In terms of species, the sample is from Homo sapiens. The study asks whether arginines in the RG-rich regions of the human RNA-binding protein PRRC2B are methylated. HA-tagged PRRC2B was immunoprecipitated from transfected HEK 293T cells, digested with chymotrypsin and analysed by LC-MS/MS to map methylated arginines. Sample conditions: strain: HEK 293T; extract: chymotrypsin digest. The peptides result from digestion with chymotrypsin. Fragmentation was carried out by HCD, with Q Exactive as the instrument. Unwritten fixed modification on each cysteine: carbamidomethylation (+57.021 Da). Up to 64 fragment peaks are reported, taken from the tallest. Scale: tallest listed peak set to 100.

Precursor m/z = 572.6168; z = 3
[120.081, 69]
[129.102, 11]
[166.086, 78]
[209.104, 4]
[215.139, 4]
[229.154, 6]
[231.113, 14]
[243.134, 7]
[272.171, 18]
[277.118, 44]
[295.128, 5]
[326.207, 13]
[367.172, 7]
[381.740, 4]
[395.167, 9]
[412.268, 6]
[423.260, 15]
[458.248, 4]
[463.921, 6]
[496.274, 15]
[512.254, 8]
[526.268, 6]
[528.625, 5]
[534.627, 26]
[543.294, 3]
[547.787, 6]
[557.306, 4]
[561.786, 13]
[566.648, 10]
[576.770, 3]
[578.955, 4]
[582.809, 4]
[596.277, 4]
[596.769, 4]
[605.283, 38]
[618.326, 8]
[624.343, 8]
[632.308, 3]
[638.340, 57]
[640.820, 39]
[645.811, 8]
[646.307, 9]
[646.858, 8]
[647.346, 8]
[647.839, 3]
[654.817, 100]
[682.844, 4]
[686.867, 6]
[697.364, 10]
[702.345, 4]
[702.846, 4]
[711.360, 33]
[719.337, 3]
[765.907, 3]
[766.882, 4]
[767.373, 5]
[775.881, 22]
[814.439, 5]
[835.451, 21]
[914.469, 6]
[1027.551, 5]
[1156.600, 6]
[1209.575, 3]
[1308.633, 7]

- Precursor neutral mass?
  From (m/z − 1.00728) × 3 we get 1714.829 Da.

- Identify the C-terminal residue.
  F (phenylalanine).

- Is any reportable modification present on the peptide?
  No, none.

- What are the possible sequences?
  ADAHKERTNEGVIEF
Confidence: 99%

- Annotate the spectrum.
  120.081 → imm. F
166.086 → y1
209.104 → int AH
215.139 → int IE-CO
243.134 → int IE
277.118 → y2-H2O
295.128 → y2
367.172 → a4
395.167 → b4
512.254 → b9^2
576.770 → b10^2
596.277 → b11-H2O^2
596.769 → b11-NH3^2
605.283 → b11^2
645.811 → b12-H2O^2
646.307 → b12-NH3^2
654.817 → b12^2
702.846 → b13-NH3^2
711.360 → b13^2
766.882 → b14-H2O^2
767.373 → b14-NH3^2
775.881 → b14^2
1308.633 → b12

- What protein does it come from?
  Serine/arginine-rich splicing factor 6 (SRSF6, Q13247), residues 139 to 153.

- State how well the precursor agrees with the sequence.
  The m/z calculates to 572.6164, so the error is +0.6 ppm.